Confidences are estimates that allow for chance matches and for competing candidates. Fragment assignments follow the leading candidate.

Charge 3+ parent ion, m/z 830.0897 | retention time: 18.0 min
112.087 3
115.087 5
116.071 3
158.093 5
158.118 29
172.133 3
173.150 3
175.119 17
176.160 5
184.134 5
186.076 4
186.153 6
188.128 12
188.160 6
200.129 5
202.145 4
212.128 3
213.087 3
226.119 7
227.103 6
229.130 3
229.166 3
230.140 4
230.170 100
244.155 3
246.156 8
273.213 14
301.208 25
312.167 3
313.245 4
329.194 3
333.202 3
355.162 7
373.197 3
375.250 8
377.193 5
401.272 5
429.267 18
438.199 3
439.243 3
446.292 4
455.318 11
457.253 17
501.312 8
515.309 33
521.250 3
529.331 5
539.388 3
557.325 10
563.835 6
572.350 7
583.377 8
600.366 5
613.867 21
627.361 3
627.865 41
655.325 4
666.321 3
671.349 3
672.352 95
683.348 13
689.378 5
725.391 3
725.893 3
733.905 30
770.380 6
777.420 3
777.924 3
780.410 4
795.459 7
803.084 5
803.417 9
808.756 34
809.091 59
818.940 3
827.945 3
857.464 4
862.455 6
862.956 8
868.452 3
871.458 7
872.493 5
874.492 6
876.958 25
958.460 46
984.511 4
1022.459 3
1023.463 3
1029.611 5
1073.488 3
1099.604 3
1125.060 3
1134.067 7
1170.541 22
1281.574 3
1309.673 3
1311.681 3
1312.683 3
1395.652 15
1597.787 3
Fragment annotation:
112.09  imm R-NH3
158.09  y1-NH3
175.12  y1
229.13  y2-NH3
230.17  whole tag
246.16  y2
273.21  a1
301.21  b1
329.19  y3-CH4SO
355.16  internal PEQ
401.27  a2
429.27  b2
438.20  internal PQPD
457.25  y4-CH4SO
515.31  b5++
521.25  y4
529.33  a3
557.33  b3
563.84  b6++
583.38  internal K(tmt)PQ
627.87  b7++
655.33  b4-NH3
672.35  b4
683.35  y6-CH4SO
725.39  b9-NH3++
725.89  b9-NH3++ 13C
733.91  b9++
770.38  y7-CH4SO
777.42  b10++
777.92  b10++ 13C
808.76  prec-CH4SO+++
809.09  prec-CH4SO+++ 13C
818.94  b11-H2O++
827.95  b11++
862.46  b12-H2O++
862.96  b12-NH3++
871.46  b12++
958.46  y9-CH4SO
984.51  b14++
1022.46  y9
1023.46  y9 13C
1029.61  b5
1073.49  y10-CH4SO
1170.54  y11-CH4SO
1395.65  y13-CH4SO
Possible identities:
1. (tmt)-AQQDK(tmt)PQPDSTSPEQM(ox)AR - 99%
PTMs: a TMT 6/10/11-plex tag on the N-terminus, a TMT 6/10/11-plex tag on K5 and oxidation on M16
Molecular formula: C97[13C]8H172N28[15N]2O37S
Mass error: +1.7 ppm
Intensity explained: 70%
Bond coverage: 14 of 17
Taxon: Mus musculus
Precursor neutral mass: 2487.247 Da
Order not shown by the fragments: P8-D9, P13-E14, Q15-M16

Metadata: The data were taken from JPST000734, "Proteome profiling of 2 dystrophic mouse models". Species of origin: Mus musculus. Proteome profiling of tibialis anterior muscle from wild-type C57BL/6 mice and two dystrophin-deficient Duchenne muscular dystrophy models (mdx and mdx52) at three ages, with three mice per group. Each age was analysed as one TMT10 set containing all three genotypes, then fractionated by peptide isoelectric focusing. Experimental condition: strain: C57BL/6 background; material: tibialis anterior muscle; health: mixed: healthy and Duchenne muscular dystrophy models; time: 80 weeks of age; multiplexed genotypes: wild type, mdx, mdx52 (3 mice each); fraction: IEF fraction 46. Cleaved with trypsin. How were the spectra acquired? On Q Exactive, using HCD.